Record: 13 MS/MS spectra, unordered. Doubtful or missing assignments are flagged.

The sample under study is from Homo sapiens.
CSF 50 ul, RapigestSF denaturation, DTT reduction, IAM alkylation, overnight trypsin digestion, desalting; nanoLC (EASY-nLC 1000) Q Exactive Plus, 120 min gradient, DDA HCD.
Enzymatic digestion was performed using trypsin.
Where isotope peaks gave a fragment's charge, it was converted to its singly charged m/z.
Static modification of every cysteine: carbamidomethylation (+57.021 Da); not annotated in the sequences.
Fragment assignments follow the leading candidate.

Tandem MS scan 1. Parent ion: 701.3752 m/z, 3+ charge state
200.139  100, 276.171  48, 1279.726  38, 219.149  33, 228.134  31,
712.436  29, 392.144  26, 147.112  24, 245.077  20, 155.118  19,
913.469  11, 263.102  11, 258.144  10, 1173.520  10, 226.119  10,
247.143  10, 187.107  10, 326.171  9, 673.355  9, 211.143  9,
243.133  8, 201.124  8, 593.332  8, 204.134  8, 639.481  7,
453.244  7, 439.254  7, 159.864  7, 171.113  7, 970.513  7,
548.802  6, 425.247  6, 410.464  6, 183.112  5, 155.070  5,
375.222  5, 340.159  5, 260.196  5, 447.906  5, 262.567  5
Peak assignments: no ion series assigned
Proposed sequence: no reliable match

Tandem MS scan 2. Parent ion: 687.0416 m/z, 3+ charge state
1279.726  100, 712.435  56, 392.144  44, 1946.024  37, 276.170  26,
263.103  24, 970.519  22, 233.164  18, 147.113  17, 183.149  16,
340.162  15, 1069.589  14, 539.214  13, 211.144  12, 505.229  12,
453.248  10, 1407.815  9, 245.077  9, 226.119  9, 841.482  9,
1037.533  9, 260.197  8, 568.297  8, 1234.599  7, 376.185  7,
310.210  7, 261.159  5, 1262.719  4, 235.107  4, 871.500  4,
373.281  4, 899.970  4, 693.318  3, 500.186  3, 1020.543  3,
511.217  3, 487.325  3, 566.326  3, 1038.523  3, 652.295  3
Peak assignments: no ion series assigned
Proposed sequence: unidentified

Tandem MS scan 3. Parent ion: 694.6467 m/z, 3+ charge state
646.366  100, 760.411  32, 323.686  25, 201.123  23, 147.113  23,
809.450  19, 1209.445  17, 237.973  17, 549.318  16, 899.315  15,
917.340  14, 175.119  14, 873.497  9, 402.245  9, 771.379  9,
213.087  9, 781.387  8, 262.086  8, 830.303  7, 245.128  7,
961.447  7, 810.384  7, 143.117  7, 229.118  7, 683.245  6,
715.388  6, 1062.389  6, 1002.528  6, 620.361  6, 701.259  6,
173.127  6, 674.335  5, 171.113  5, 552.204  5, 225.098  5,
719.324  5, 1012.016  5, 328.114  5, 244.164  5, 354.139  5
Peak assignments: no ion series assigned
Proposed sequence: none found

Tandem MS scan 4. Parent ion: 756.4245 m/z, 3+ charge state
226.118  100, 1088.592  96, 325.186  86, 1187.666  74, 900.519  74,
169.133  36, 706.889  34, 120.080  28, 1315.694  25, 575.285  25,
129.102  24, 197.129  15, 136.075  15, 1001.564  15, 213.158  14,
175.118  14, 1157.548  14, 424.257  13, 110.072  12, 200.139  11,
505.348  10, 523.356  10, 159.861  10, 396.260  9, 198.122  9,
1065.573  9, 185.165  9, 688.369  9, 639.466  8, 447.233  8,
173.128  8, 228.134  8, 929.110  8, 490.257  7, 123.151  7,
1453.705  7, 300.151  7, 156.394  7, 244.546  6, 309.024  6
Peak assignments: no ion series assigned
Proposed sequence: no peptide assigned

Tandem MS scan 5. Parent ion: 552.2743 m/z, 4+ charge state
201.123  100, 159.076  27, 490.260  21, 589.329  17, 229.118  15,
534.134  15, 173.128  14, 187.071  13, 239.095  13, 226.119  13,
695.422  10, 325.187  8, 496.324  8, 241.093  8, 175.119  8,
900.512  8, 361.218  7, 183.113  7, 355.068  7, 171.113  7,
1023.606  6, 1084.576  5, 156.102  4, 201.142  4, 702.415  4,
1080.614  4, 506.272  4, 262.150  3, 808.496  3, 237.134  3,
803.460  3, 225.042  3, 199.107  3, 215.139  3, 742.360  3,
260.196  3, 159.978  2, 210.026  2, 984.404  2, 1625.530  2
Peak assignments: 260.196 is y2, 496.324 is y4, 695.422 is y6, 808.496 is y7, 229.118 is b2, 201.123 is a2
Proposed sequence: DLDADGNGHLSSSELAQHVLK - very likely, 90%
Error: +0.9 ppm
Cleavages seen: 5 of 20
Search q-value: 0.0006
Protein match: Follistatin-related protein 4 (FSTL4, Q6MZW2)
Position in protein: 185-205

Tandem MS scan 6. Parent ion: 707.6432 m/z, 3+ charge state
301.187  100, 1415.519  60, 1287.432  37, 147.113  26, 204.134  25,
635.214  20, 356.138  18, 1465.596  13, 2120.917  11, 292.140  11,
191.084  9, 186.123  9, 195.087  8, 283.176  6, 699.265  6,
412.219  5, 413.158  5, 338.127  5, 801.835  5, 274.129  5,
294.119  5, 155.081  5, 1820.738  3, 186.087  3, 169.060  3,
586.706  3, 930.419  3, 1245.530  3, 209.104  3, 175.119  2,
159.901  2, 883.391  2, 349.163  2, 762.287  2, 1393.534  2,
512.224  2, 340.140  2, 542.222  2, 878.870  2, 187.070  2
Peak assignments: 147.113 is y1, 204.134 is y2, 301.187 is y3, 883.391 is y16 2+, 356.138 is b3, 413.158 is b4, 762.287 is b7, 1820.738 is b16, 186.123 is y2-H2O, 283.176 is y3-H2O, 412.219 is y4-H2O, 155.081 is b2-CH4SO, 292.140 is b3-CH4SO, 338.127 is b3-H2O, 349.163 is b4-CH4SO, 512.224 is b5-CH4SO, 191.084 is a2, 2120.917 is prec, 169.060 is internal GE-H2O, 187.070 is internal GE, 195.087 is internal HG, 209.104 is internal AH
Proposed sequence: M(+15.99)AHGYGEESEEERGLEPGK - very likely, 90%
Error: -1.8 ppm
Cleavages seen: 6 of 18
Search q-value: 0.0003
Protein match: Secretogranin-1 (CHGB, P05060)
Position in protein: 397-415

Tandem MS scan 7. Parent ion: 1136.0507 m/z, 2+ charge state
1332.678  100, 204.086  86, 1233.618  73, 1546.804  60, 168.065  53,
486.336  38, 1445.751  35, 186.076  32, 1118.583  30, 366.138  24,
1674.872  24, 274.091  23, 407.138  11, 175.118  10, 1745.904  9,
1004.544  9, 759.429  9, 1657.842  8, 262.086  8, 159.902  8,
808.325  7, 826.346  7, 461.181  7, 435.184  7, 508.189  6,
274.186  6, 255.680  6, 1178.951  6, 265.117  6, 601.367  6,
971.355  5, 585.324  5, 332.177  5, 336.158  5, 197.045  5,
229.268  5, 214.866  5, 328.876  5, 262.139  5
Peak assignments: 175.118 is y1, 274.186 is y2, 486.336 is y4, 601.367 is y5, 759.429 is y7, 1004.544 is y10, 1118.583 is y11, 1233.618 is y12, 1332.678 is y13, 1445.751 is y14, 1546.804 is y15, 1674.872 is y16, 1745.904 is y17, 265.117 is b2, 826.346 is b7, 1657.842 is y16-NH3, 407.138 is b3-H2O, 508.189 is b4-H2O, 808.325 is b7-H2O, 262.086 is internal TC, 461.181 is internal CTAQ
Proposed sequence: YTCTAQTIVDNSSASADLVVR - near certain, 99%
Error: +0.9 ppm
Cleavages seen: 14 of 20
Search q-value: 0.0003
Protein match: Contactin-1 (CNTN1, Q12860)
Position in protein: 581-601

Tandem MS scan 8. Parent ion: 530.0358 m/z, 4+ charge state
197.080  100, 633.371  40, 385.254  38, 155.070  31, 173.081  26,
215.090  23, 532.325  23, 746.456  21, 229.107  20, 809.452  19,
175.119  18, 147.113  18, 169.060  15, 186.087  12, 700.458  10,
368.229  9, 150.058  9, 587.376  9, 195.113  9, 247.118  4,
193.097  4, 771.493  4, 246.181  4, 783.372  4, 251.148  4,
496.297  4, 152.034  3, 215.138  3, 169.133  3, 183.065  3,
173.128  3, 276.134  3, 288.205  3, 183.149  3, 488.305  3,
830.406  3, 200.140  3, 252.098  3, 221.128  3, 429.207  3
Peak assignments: 175.119 is y1, 288.205 is y2, 385.254 is y3, 532.325 is y4, 633.371 is y5, 746.456 is y6, 186.087 is b2, 429.207 is b4, 368.229 is y3-NH3, 169.060 is b2-NH3
Proposed sequence: GQKDNRPGDKFQLTFPLR - very likely, 90%
Error: -1.7 ppm
Cleavages seen: 8 of 17
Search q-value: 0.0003
Protein match: Neuronal pentraxin-1 (NPTX1, Q15818)
Position in protein: 218-235

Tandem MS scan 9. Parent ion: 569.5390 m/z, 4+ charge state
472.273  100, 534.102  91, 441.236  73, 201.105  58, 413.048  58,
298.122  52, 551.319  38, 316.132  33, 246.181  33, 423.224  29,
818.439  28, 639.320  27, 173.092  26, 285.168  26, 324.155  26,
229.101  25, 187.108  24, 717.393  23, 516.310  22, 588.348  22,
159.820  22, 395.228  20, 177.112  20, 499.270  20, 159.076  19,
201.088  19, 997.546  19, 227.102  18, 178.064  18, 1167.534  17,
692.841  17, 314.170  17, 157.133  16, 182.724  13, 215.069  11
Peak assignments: 246.181 is y2, 472.273 is y4, 285.168 is y5 2+, 997.546 is y9, 499.270 is y9 2+, 159.076 is b2, 551.319 is y5-H2O, 298.122 is internal PMS-H2O, 314.170 is internal LEA, 316.132 is internal PMS, 324.155 is internal PPE, 395.228 is internal SIPP, 423.224 is internal PPEV
Proposed sequence: GTEAAGAM(+15.99)FLEAIPMSIPPEVK - toss-up, 60%

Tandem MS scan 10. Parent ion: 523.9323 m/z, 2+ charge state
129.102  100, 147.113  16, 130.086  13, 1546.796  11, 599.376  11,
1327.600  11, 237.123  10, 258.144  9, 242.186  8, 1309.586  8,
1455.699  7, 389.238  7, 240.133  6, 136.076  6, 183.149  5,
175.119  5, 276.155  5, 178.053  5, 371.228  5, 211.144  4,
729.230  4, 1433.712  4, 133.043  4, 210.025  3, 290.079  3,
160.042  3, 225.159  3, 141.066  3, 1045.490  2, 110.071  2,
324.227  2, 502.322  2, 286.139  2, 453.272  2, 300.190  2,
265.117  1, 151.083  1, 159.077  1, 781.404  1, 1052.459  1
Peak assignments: no ion series assigned
Proposed sequence: not identified

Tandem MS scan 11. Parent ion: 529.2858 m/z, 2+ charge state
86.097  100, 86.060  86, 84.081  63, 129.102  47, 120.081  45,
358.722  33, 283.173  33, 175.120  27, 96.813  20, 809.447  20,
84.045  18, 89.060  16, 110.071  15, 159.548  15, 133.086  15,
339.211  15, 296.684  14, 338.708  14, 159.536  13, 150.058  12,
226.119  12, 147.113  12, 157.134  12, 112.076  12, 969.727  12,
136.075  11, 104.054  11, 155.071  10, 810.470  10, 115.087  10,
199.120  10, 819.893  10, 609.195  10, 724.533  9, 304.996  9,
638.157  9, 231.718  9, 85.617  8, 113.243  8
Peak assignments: no ion series assigned
Proposed sequence: no confident match

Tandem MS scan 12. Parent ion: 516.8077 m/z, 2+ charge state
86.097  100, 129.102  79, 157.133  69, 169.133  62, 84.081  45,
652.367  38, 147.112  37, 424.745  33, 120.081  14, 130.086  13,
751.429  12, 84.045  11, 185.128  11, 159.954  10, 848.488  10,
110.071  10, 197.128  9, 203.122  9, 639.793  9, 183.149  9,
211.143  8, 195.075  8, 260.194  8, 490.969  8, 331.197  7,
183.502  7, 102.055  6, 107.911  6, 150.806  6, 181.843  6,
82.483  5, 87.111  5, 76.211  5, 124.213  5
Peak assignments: 147.112 is y1, 260.194 is y2, 652.367 is y5, 751.429 is y6, 848.488 is y7, 424.745 is y7 2+, 185.128 is b2, 129.102 is y1-H2O, 130.086 is y1-NH3, 157.133 is a2, 169.133 is internal PV-CO, 183.149 is internal IP-CO, 197.128 is internal PV, 211.143 is internal IP, 84.045 is immonium Q-NH3, 84.081 is immonium K-NH3, 86.097 is immonium L/I
Proposed sequence: AIPVTQYLK - very likely, 90%
Error: -0.7 ppm
Cleavages seen: 5 of 8
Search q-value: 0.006
Protein match: Afamin (AFM, P43652)
Position in protein: 206-214

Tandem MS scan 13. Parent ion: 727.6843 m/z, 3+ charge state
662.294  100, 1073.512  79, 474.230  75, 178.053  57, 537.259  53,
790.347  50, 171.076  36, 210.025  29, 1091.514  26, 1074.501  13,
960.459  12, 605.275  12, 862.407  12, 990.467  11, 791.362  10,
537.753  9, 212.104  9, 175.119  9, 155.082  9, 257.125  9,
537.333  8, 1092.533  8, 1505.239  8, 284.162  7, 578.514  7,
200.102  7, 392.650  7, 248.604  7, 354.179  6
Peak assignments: no ion series assigned
Proposed sequence: no peptide assigned